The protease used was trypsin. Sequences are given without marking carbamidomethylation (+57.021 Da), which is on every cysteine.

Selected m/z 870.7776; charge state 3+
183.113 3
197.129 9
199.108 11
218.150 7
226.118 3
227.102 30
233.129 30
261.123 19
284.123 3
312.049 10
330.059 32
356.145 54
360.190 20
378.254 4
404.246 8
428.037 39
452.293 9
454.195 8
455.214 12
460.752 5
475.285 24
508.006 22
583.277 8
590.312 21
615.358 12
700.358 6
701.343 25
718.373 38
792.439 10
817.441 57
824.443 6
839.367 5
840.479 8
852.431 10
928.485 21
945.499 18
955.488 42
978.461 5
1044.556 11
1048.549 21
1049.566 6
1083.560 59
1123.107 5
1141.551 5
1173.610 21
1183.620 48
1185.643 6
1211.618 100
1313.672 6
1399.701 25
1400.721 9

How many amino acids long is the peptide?
Peptide length = 23 residues.

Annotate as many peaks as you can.
y2+ +AK 218.150; y4+ +SV 404.246; y5+ +A 475.285; y6+ +D 590.312; y7+ +Q 718.373; y8+ +V 817.441; y9+ +Q 945.499; y10+ +V 1044.556; y11+ +E 1173.610; y13+ +PE 1399.701; y13++ 700.358; b2+ +YP 261.123; b3+ +V 360.190; b5+ +VR 615.358; b7+ +PQ 840.479; b8+ +D 955.488; b9+ +Q 1083.560; b10+ +Q 1211.618; y7-NH3+ 701.343; y9-NH3+ 928.485; a2+ 233.129; a10+ 1183.620; internal PV 197.129; internal PE-CO 199.108; internal PQ 226.118; internal PE 227.102; internal PEE 356.145; internal PEEV 455.214

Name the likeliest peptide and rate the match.
YPVVRPQDQQPEEVQVQDASVAK (99%)